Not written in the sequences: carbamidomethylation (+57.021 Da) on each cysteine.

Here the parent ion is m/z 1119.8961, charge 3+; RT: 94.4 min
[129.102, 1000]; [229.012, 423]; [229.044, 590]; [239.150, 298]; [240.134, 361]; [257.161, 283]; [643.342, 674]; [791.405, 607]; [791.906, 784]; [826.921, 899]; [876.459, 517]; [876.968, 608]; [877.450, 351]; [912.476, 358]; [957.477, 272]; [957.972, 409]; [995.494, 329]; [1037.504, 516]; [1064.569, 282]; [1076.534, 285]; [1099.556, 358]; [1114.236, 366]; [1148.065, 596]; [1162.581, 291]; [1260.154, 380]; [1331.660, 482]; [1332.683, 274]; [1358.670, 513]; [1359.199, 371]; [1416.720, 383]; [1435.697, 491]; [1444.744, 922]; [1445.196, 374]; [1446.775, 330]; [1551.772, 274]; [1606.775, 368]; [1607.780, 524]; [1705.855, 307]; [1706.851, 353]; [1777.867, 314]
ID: KQTIGN[Deamidated]SCGTIGLIHAVANNQDKLGFEDGSVL, probability 0.80
Labelled peaks: y10 at 1064.569; y15 at 1606.775; y16 at 1705.855; y18^2 at 957.477; b2 at 257.161; b6 at 643.342; b13 at 1331.660; b14 at 1444.744; b15^2 at 791.405; b16^2 at 826.921; b17^2 at 876.459; y11-17 at 1162.581; y28-17^2 at 1435.697; b2-18 at 239.150; b2-17 at 240.134; prec-17^3 at 1114.236; b15^2+i at 791.906; b17^2+i at 876.968; y18^2+i at 957.972; y15+i at 1607.780; y16+i at 1706.851

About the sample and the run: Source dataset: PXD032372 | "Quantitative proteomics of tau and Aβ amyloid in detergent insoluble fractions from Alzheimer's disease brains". Sample source (organism): Homo sapiens. Sample details: material: frontal cortex; clinical group: Alzheimer's disease. Peptides were produced with Lys-N as the protease. The spectra come from Orbitrap Eclipse, and fragmentation was by HCD.